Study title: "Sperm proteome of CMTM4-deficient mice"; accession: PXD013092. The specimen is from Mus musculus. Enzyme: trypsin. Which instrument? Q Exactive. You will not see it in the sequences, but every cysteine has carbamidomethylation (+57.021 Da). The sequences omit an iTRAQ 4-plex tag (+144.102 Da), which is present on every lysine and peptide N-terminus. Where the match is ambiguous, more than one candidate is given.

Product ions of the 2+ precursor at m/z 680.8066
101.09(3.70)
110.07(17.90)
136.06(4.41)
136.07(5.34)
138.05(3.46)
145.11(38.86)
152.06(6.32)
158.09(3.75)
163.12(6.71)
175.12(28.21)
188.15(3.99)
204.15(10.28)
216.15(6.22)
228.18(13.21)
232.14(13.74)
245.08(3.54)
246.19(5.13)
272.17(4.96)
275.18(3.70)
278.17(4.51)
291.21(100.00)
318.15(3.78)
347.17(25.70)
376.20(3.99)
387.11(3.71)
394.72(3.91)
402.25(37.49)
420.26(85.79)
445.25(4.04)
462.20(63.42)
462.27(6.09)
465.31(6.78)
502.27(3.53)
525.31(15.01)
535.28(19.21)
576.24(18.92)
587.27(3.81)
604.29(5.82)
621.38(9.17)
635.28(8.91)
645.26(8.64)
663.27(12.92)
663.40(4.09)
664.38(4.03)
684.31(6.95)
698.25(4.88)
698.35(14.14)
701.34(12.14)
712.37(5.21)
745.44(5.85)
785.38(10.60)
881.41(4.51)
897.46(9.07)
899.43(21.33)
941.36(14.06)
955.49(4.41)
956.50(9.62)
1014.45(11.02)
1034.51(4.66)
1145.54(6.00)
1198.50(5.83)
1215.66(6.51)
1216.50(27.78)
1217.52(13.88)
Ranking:
  SDDNSYDEK (confidence 99%)
Monoisotopic mass: 1359.6034 Da; Precursor error: -3.5 ppm; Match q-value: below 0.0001; Protein match: Serine--tRNA ligase, cytoplasmic (Sars1, P26638); Order not shown by the fragments: none
Fragment annotation:
- 136.07: immonium Y
- 145.11: cleaved tag
- 204.15: a1
- 232.14: b1
- 245.08: internal DE
- 291.21: y1
- 347.17: b2
- 402.25: y2-H2O
- 420.26: y2
- 462.20: b3
- 535.28: y3
- 576.24: b4
- 635.28: a5
- 645.26: b5-H2O
- 663.27: b5
- 698.35: y4
- 785.38: y5
- 881.41: y6-H2O
- 899.43: y6
- 941.36: b7
- 1014.45: y7